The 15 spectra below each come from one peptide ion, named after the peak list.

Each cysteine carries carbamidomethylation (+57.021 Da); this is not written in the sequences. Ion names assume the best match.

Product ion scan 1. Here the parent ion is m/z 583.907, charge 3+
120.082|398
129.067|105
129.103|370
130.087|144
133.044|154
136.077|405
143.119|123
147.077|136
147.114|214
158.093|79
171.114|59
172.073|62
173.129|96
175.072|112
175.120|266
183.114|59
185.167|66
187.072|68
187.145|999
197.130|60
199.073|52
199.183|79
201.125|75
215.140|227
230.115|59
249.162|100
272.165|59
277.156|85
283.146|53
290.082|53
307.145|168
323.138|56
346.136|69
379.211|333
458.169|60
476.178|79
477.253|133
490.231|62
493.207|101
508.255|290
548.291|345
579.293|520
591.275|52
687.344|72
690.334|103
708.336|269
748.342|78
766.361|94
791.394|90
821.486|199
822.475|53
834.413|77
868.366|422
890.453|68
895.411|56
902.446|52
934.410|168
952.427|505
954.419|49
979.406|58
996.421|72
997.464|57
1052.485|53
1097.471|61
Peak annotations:
ion	m/z
y1	175.120
y3	379.211
y4	508.255
y5	579.293
y6	708.336
y7	868.366
y8	996.421
y9	1097.471
b2	175.072
b4	346.136
b5	493.207
y1-NH3	158.093
y8-NH3	979.406
b5-NH3	476.178
a2	147.077
immonium F	120.082
immonium C(cam)	133.044
Match: SSGNFCTQCEAEGFR
Assignment confidence: near certain, 99%
PTMs: only the fixed ones
Backbone bonds with an ion: 11 of 14
Measured neutral mass: 1748.699 Da

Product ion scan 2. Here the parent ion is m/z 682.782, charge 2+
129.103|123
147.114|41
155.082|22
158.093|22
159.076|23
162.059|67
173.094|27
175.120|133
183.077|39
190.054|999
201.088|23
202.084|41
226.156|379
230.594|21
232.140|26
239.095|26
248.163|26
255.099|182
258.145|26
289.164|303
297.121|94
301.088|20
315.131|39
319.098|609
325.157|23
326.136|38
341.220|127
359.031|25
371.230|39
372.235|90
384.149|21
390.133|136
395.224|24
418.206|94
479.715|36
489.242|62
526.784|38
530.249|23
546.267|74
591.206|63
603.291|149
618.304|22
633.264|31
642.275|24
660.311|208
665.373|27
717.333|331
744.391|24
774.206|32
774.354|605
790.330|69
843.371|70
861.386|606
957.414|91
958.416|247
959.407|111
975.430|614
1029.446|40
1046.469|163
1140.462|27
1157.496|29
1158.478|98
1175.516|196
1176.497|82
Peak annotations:
ion	m/z
y1	175.120
y2	232.140
y3	289.164
y4	418.206
y5	489.242
y6	546.267
y7	603.291
y8	660.311
y9	717.333
y10	774.354
y11	861.386
y12	975.430
y13	1046.469
y14	1175.516
b1	190.054
b2	319.098
b3	390.133
b5	591.206
y1-NH3	158.093
y11-H2O	843.371
y12-H2O	957.414
y13-NH3	1029.446
y14-H2O	1157.496
y14-NH3	1158.478
b2-CH4SO	255.099
b2-H2O	301.088
b3-CH4SO	326.136
a1	162.059
internal-EA-CO	173.094
internal-EA-H2O	183.077
internal-EA	201.088
internal-NS	202.084
internal-EAN-H2O	297.121
internal-EAN	315.131
Match: (ac)-M(ox)EANSGGGGGAEGGR
Assignment confidence: near certain, 99%
PTMs: acetylation on the N-terminus and oxidation on M1
Backbone bonds with an ion: 14 of 14
Measured neutral mass: 1363.549 Da

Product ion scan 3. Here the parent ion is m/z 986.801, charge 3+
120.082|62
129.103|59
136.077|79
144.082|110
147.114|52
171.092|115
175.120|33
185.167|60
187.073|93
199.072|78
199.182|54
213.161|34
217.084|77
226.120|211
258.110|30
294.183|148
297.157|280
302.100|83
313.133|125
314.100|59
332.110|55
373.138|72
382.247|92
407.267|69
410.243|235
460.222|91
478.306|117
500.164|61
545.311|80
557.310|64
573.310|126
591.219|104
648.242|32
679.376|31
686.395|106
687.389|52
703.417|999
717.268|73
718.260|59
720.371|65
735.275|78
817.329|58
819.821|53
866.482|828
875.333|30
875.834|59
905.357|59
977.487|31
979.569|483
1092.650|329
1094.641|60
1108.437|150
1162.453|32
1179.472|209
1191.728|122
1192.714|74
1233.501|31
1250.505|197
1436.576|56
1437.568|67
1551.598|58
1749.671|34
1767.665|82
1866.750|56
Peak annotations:
ion	m/z
y1	147.114
y2	294.183
y3	407.267
y4	478.306
y6	703.417
y7	866.482
y8	979.569
y9	1092.650
y10	1191.728
b14	1436.576
b15	1551.598
b17	1767.665
b18	1866.750
y1-H2O	129.103
y6-NH3	686.395
b17-H2O	1749.671
internal-VI-CO	185.167
internal-SE-H2O	199.072
internal-VI	213.161
internal-SE	217.084
internal-PQ	226.120
internal-QAP	297.157
internal-DSE-H2O	314.100
internal-DSE	332.110
internal-PQAI	410.243
internal-YPQA	460.222
internal-PQAIF	557.310
immonium F	120.082
immonium Y	136.077
b14 13C	1437.568
Match: WNYDGSSTGQAPGDDSEVIIYPQAIFK
Assignment confidence: very likely, 90%
PTMs: none
Backbone bonds with an ion: 11 of 26
Measured neutral mass: 2957.381 Da

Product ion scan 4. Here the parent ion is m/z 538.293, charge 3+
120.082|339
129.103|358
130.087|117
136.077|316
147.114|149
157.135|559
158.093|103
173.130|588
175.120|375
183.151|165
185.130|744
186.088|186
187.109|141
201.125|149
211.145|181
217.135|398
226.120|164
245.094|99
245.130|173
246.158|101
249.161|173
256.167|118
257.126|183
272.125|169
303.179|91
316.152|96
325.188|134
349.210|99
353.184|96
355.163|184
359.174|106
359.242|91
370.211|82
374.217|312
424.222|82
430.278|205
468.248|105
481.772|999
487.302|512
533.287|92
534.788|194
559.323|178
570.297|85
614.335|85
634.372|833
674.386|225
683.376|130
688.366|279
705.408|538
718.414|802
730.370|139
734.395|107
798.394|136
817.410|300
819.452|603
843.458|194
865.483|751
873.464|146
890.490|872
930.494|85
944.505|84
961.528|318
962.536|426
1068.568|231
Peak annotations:
ion	m/z
y1	175.120
y2	246.158
y3	359.242
y4	430.278
y5	559.323
y6	688.366
y7	817.410
y8	930.494
b5	570.297
b6	683.376
y1-NH3	158.093
b4-H2O	424.222
Match: SKPEQLLEEEALAR
Assignment confidence: very likely, 90%
PTMs: none
Backbone bonds with an ion: 9 of 13
Measured neutral mass: 1611.857 Da

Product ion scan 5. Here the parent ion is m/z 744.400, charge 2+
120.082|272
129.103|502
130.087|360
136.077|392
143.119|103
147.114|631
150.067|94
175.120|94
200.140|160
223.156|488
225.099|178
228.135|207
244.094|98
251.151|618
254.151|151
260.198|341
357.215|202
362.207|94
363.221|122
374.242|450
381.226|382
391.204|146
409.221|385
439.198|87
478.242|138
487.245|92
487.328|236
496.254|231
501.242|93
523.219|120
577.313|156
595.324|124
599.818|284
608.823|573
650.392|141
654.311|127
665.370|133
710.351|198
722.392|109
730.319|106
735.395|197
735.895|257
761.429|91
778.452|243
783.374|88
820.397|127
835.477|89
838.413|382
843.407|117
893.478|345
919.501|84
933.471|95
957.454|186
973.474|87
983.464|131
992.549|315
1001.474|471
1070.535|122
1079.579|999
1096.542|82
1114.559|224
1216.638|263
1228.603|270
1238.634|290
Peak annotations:
ion	m/z
y1	147.114
y2	260.198
y3	374.242
y4	487.328
y5	650.392
y6	778.452
y7	893.478
y8	992.549
y9	1079.579
y10	1216.638
y10++	608.823
y11++	665.370
b4	409.221
b5	496.254
b6	595.324
b7	710.351
b8	838.413
b9	1001.474
b9++	501.242
b10	1114.559
b11	1228.603
y1-H2O	129.103
y1-NH3	130.087
y3-NH3	357.215
y6-NH3	761.429
y10-H2O++	599.818
b3-H2O	254.151
b5-H2O	478.242
b6-H2O	577.313
b8-H2O	820.397
b9-H2O	983.464
b10-H2O	1096.542
a4	381.226
a9	973.474
parent-H2O++	735.395
internal-LN-CO	200.140
internal-LH-CO	223.156
internal-HS	225.099
internal-LN	228.135
internal-DQ	244.094
internal-LH	251.151
internal-HSVD	439.198
immonium Y	136.077
parent-H2O++ 13C	735.895
Match: GTLHSVDQYLNIK
Assignment confidence: near certain, 99%
PTMs: none
Backbone bonds with an ion: 11 of 12
Protein: Sm-like protein LSM2 (LSM2, Q1H595)
Organism: Arabidopsis thaliana
Measured neutral mass: 1486.785 Da

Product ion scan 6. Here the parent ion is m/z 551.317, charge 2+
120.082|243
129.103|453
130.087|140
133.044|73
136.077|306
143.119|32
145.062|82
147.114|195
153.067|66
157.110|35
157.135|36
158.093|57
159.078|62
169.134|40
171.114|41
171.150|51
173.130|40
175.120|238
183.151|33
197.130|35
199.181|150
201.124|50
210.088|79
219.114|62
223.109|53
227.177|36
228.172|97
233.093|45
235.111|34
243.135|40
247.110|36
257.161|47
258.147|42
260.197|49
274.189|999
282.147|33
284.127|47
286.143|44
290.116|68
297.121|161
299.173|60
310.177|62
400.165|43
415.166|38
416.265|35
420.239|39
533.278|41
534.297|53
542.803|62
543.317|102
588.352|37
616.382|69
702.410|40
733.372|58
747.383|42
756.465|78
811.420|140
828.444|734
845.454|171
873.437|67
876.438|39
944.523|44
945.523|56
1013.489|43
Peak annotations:
ion	m/z
y1	175.120
y2	274.189
y6	733.372
y8	945.523
b7	828.444
y1-H2O	157.110
y1-NH3	158.093
y2-NH3	257.161
b7-NH3	811.420
parent-NH3++	542.803
immonium C(cam)	133.044
Match: RVIACLDVR
Assignment confidence: near certain, 99%
PTMs: only the fixed ones
Backbone bonds with an ion: 4 of 8
Measured neutral mass: 1100.619 Da

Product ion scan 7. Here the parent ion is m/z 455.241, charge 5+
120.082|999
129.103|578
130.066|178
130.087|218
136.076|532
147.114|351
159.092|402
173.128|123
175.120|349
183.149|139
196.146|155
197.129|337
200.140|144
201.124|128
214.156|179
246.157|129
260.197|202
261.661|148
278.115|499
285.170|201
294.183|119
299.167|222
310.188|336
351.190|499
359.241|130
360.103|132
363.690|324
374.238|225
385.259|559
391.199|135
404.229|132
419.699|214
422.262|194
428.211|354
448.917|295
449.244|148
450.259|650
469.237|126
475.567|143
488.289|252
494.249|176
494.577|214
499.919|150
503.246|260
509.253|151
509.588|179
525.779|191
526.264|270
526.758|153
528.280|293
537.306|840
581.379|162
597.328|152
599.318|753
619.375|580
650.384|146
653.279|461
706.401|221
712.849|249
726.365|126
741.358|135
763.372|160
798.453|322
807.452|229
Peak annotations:
ion	m/z
y1	147.114
y2	260.197
y3	374.238
y4	537.306
y5	650.384
b3	351.190
b4	450.259
b5	597.328
b5++	299.167
b6	726.365
b6++	363.690
b7++	428.211
b12++	712.849
b12+++	475.567
b13++	763.372
b13+++	509.253
y1-H2O	129.103
y1-NH3	130.087
b7-NH3++	419.699
a4	422.262
internal-LYN	391.199
immonium F	120.082
immonium Y	136.076
b13+++ 13C	509.588
Match: RGHVFEEMQRPGTPLYNIK
Assignment confidence: near certain, 99%
PTMs: none
Backbone bonds with an ion: 12 of 18
Measured neutral mass: 2271.169 Da

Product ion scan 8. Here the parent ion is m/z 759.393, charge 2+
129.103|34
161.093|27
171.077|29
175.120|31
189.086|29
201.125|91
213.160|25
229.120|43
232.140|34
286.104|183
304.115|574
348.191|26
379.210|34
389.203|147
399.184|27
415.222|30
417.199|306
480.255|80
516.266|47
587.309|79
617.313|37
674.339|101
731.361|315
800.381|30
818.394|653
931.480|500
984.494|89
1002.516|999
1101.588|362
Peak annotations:
ion	m/z
y1	175.120
y2	232.140
y3	379.210
y4	480.255
y5	617.313
y6	674.339
y7	731.361
y8	818.394
y9	931.480
y10	1002.516
y11	1101.588
b2	189.086
b3	304.115
b4	417.199
b5	516.266
b6	587.309
y8-H2O	800.381
y10-H2O	984.494
b2-H2O	171.077
b3-H2O	286.104
b4-H2O	399.184
a2	161.093
a4	389.203
internal-LS	201.125
internal-LV	213.160
internal-DL	229.120
internal-SDLV	415.222
Match: TSDLVALSGGHTFGR
Assignment confidence: near certain, 99%
PTMs: none
Backbone bonds with an ion: 13 of 14
Protein: Peroxidase 22 (PER22, P24102)
Organism: Arabidopsis thaliana
Measured neutral mass: 1516.771 Da

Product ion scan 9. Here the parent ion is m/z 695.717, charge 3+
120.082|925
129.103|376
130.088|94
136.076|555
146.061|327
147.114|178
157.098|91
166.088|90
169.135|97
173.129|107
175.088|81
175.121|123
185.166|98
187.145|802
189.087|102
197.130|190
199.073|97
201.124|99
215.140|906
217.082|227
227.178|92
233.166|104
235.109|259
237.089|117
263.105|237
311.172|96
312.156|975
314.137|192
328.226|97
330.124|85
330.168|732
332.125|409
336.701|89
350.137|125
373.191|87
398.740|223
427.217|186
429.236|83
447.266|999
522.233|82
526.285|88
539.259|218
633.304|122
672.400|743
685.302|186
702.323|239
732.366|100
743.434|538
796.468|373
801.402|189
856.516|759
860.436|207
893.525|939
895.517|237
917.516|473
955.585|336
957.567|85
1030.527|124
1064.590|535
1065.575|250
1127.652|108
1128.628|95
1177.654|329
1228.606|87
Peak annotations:
ion	m/z
y1	147.114
y6	672.400
y6++	336.701
y7	743.434
y8	856.516
y9	955.585
b2	217.082
b3	330.168
b4	429.236
b5	526.285
y1-H2O	129.103
y1-NH3	130.088
b2-H2O	199.073
b3-H2O	312.156
a2	189.087
internal-PVN	311.172
internal-PTD	314.137
internal-PTDL	427.217
internal-PVNNN	539.259
internal-PVNNNY	702.323
immonium Y	136.076
Match: DTIVPVNNNYVLAPTDLVK
Assignment confidence: near certain, 99%
PTMs: none
Backbone bonds with an ion: 9 of 18
Protein: Glycerophosphodiester phosphodiesterase GDPD5 (GDPD5, Q9C907)
Organism: Arabidopsis thaliana
Measured neutral mass: 2084.129 Da

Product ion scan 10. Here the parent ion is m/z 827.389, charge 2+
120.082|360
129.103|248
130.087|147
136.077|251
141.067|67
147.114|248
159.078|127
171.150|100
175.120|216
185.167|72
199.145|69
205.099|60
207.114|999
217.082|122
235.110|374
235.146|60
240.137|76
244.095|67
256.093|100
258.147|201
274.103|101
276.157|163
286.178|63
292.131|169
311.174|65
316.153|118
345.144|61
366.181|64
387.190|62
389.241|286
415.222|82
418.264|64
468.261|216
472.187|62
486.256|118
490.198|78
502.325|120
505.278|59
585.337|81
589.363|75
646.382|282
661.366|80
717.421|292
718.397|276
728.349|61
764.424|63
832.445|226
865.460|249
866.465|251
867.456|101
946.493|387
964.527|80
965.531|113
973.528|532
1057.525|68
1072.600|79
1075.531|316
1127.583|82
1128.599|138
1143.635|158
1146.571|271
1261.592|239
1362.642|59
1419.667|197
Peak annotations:
ion	m/z
y1	147.114
y2	276.157
y3	389.241
y4	502.325
y5	589.363
y6	646.382
y7	717.421
y8	832.445
y9	946.493
y10	1075.531
y11	1146.571
y12	1261.592
y13	1362.642
y14	1419.667
b2	235.110
b3	292.131
y1-H2O	129.103
y1-NH3	130.087
y2-H2O	258.147
y10-H2O	1057.525
b5-H2O	490.198
a2	207.114
internal-GT-H2O	141.067
internal-GT	159.078
internal-FG	205.099
internal-TD	217.082
internal-EN	244.095
internal-GTD-H2O	256.093
internal-GTD	274.103
internal-GTDA	345.144
immonium F	120.082
Match: SFGTDAENDAGSILEK
Assignment confidence: near certain, 99%
PTMs: none
Backbone bonds with an ion: 14 of 15
Measured neutral mass: 1652.763 Da

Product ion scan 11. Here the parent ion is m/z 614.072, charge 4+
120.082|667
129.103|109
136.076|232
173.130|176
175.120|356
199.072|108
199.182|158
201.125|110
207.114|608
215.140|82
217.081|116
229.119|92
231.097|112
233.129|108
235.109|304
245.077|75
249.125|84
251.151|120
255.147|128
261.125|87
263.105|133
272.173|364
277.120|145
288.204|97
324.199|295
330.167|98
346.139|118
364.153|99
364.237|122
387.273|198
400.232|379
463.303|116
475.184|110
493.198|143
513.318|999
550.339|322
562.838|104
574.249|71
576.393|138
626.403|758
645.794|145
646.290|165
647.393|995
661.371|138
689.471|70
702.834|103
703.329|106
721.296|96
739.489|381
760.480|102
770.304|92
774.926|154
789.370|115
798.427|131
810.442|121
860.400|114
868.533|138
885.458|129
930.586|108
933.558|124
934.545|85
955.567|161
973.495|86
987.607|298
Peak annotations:
ion	m/z
y1	175.120
y2	288.204
y3	387.273
y4	550.339
y5	647.393
y5++	324.199
y6	760.480
y8	930.586
y9	987.607
y10++	562.838
y13++	774.926
y14++	810.442
b2	263.105
b3	364.153
b4	493.198
b3-H2O	346.139
b4-H2O	475.184
b5-H2O	574.249
a2	235.109
internal-EV-CO	201.125
internal-EV	229.119
internal-TE	231.097
internal-PY-CO	233.129
internal-PY	261.125
internal-TEV	330.167
immonium F	120.082
immonium Y	136.076
Match: FDTEVELAYFNHGGILPYVIR
Assignment confidence: near certain, 99%
PTMs: none
Backbone bonds with an ion: 14 of 20
Measured neutral mass: 2452.259 Da

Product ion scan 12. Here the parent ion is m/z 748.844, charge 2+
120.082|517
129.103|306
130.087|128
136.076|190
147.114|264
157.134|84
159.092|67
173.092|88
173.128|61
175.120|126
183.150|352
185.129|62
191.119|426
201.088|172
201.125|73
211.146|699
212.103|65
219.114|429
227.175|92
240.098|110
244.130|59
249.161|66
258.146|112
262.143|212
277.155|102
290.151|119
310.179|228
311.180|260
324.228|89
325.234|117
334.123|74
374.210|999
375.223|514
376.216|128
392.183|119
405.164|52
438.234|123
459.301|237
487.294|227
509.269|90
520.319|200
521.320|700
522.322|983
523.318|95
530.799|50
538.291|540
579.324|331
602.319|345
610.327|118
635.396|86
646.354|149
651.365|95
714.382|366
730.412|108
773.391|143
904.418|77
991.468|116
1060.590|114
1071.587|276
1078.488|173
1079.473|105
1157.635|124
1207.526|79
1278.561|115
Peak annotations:
ion	m/z
y1	147.114
y3	438.234
y4	509.269
y5	610.327
y6	773.391
y7	904.418
y8	991.468
y9	1078.488
y10	1207.526
y11	1278.561
b2	219.114
b3	290.151
y1-H2O	129.103
y1-NH3	130.087
y2-NH3	258.146
a2	191.119
immonium F	120.082
immonium Y	136.076
Match: AFAESSMYTAYQK
Assignment confidence: near certain, 99%
PTMs: none
Backbone bonds with an ion: 10 of 12
Measured neutral mass: 1495.673 Da

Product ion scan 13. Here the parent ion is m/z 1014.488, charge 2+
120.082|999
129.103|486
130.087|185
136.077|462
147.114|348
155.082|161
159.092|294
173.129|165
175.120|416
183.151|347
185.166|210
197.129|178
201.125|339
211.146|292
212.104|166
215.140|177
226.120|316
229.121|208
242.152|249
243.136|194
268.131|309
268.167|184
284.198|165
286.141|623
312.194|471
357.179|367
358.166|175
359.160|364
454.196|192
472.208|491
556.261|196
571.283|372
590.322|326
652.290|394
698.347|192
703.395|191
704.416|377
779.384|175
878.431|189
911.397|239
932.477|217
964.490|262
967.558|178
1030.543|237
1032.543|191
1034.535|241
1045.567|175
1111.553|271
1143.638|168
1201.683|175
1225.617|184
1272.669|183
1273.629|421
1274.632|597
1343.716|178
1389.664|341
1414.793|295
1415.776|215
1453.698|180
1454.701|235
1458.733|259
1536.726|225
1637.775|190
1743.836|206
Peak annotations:
ion	m/z
y1	175.120
y6	704.416
y8	964.490
y9	1111.553
y10	1274.632
y11	1389.664
y12	1536.726
y13	1637.775
b2-H2O	155.082
b3-H2O	226.120
immonium F	120.082
immonium Y	136.077
Match: ATAFTFDYFMEPIVYGR
Assignment confidence: near certain, 99%
PTMs: none
Backbone bonds with an ion: 8 of 16
Measured neutral mass: 2026.961 Da

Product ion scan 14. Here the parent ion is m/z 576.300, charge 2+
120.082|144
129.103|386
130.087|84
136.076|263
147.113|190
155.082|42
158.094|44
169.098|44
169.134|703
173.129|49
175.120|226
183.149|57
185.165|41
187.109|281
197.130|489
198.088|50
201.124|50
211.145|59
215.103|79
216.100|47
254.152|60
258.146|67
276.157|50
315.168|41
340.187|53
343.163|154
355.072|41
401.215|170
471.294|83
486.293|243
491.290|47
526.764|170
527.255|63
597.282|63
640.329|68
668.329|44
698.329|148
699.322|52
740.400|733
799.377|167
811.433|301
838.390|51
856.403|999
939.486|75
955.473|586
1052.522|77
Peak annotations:
ion	m/z
y1	175.120
y5	597.282
y6	698.329
y7	799.377
y8	856.403
y9	955.473
y10	1052.522
y10++	526.764
b2	197.130
y1-NH3	158.094
y8-H2O	838.390
a2	169.134
internal-PVG	254.152
internal-VGT	258.146
immonium Y	136.076
Match: VPVGTTAYMGR
Assignment confidence: near certain, 99%
PTMs: none
Backbone bonds with an ion: 7 of 10
Measured neutral mass: 1150.585 Da

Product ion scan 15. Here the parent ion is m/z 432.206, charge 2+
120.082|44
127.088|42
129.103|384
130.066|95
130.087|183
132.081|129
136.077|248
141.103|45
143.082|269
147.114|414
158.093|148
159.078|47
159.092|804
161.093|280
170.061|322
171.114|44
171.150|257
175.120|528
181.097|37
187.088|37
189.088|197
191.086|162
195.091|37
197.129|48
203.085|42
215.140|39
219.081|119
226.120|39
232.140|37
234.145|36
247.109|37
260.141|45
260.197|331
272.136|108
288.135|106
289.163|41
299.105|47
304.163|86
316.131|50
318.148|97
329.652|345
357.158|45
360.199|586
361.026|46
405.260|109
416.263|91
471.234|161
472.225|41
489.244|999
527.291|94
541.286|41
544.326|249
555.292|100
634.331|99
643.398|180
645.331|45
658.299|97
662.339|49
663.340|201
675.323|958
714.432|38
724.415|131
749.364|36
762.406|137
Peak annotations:
ion	m/z
y1	175.120
y2	289.163
y3	360.199
y4	489.244
y5	675.323
b2	189.088
y1-NH3	158.093
y2-NH3	272.136
y4-H2O	471.234
y5-NH3	658.299
y5-NH3++	329.652
b3-H2O	357.158
a2	161.093
internal-TW-CO	260.141
internal-TW	288.135
internal-WE	316.131
immonium W	159.092
Match: STWEANR
Assignment confidence: near certain, 98%
PTMs: none
Backbone bonds with an ion: 5 of 6
Measured neutral mass: 862.397 Da

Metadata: The sample material stems from Arabidopsis thaliana. Digestion protease: trypsin. Acquired on Q Exactive.